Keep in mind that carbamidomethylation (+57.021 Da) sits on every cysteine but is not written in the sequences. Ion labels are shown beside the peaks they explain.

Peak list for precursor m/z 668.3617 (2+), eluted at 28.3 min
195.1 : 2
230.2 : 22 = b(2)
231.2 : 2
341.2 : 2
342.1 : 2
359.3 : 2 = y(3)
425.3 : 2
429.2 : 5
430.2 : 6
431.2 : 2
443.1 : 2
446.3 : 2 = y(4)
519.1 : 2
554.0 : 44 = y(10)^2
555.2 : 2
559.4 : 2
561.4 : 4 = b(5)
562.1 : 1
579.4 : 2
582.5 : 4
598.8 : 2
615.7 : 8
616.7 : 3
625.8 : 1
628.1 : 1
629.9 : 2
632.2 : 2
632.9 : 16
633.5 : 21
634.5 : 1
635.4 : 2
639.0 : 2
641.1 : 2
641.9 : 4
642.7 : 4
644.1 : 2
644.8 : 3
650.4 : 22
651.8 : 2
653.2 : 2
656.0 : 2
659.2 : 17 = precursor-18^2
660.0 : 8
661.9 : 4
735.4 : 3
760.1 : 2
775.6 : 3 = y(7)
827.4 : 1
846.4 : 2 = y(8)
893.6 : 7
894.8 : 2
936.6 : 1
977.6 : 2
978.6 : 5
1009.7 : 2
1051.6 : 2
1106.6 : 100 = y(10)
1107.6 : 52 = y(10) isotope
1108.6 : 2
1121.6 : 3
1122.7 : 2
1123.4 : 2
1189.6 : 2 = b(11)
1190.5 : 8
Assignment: TQPYASEISLVK
Probability: 99%
Mods: none | Chemical formula: C60H98N14O20 | Calculated mass: 1334.7082 Da | Error: +0.5 ppm | Share of listed intensity explained: 56% | Bond coverage: 6 of 11 | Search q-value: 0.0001 | Stretches of unproven order: T1-Q2, P3-Y4, S6-I8, L10-V11

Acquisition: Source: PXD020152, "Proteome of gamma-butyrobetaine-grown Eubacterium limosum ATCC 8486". Sample: Eubacterium limosum. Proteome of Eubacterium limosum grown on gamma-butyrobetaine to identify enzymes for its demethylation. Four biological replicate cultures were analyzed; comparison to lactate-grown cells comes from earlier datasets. Recorded for this sample: strain: ATCC 8486; genome: CP019962.1; material: cells; treatment: gamma-butyrobetaine as growth substrate; dose: 50 mM; medium: defined anaerobic low salt medium. The protease here was trypsin. For these measurements the instrument was Orbitrap Fusion. Fragments were measured at unit resolution, so match them within 0.5 m/z.